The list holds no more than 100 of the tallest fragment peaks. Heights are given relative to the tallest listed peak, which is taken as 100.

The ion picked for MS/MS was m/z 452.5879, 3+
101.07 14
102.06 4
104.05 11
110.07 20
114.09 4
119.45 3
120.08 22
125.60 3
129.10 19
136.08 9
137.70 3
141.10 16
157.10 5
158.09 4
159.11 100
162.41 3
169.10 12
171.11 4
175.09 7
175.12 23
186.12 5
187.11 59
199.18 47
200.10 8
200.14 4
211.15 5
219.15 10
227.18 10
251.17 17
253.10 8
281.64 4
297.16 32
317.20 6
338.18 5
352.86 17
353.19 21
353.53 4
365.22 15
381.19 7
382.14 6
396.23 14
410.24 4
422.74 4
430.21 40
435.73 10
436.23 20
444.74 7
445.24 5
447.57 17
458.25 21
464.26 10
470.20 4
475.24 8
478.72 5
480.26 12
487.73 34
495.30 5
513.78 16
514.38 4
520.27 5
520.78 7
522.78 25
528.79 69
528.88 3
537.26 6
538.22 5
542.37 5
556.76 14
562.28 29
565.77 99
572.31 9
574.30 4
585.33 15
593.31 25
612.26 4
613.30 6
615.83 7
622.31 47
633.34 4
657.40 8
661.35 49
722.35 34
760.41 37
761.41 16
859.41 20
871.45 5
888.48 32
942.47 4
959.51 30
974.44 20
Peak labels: 175.12: y1 +R, 338.18: y2 +Y, 475.24: y3 +H, 562.28: y4 +S, 281.64: y4++, 661.35: y5 +V, 760.41: y6 +V, 888.48: y7 +Q, 444.74: y7++, 959.51: y8 +A, 480.26: y8++, 528.79: y9++ +P, 352.86: y9+++, 585.33: y10++ +L, 187.11: b2 +SV, 158.09: y1-NH3, 871.45: y7-NH3, 435.73: y7-H2O++, 436.23: y7-NH3++, 520.27: y9-NH3++, 169.10: b2-H2O, 159.11: a2, 297.16: internal PAQ, 396.23: internal PAQV, 410.24: internal LPAQ, 495.30: internal PAQVV, 101.07: imm(Q), 110.07: imm(H), 136.08: imm(Y)
Peptide candidates:
1. SVLPAQVVSHYR (prob. 99%)
Modifications: none | Elemental formula: C61H98N18O17 | Mass error: +4.5 ppm | Matched intensity: 45% | Source protein: Type I-E CRISPR-associated protein Cse1/CasA (casA, A0A4P6HI22)
Probably mixed in: LLGVDHEEFAAR, charge 3, m/z 452.90; its peaks: 227.18: b2, 317.20: y3, 464.26: y4, 593.31: y5, 722.35: y6, 859.41: y7, 974.44: y8

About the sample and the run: Conditions of this sample: material: cells; genotype: wild type; treatment: electron donor: methanol; dose: 20 mM; medium: sulfate basal medium with cobalt and vitamin B12; time: mid-exponential phase. Proteolysis: trypsin. Acquired on Orbitrap Exploris 480 with HCD.